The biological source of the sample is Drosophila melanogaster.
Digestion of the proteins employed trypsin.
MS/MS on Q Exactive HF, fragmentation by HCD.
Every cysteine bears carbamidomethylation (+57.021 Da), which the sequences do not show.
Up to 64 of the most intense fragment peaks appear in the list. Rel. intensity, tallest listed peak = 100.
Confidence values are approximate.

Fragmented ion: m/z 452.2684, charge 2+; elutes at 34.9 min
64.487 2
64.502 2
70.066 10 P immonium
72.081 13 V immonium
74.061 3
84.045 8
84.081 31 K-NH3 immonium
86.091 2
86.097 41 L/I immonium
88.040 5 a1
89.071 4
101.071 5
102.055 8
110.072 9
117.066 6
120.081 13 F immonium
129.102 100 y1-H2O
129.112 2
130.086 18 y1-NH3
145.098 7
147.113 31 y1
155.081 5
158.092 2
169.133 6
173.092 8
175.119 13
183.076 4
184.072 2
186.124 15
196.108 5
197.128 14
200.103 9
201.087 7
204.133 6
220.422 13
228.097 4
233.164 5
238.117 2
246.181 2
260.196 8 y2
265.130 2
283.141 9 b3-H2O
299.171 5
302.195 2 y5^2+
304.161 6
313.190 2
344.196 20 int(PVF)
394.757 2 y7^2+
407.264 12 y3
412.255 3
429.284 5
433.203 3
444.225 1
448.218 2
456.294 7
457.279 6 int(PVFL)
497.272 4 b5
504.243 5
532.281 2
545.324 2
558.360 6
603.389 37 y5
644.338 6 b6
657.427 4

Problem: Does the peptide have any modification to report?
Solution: Modifications to report: none.

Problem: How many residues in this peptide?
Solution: Number of residues: 8.

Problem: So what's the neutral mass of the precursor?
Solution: 902.522 Da. Working: subtract the proton mass 1.00728 from the m/z, then multiply by 2.

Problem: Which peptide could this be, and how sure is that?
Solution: DGKPVFLK [0.98]

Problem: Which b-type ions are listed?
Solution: b5 and b6.

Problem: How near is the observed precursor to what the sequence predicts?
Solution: Compared with the calculated m/z (452.2686), the error amounts to -0.3 ppm.

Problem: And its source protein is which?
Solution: Cytochrome c oxidase subunit 7A, mitochondrial (COX7A, Q9VHS2), residues 46 to 53; it is shared, with other genes numbering 1.

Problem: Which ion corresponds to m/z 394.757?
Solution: The m/z 394.757 peak is y7^2+, meaning the last 7 residues (GKPVFLK), charge 2+.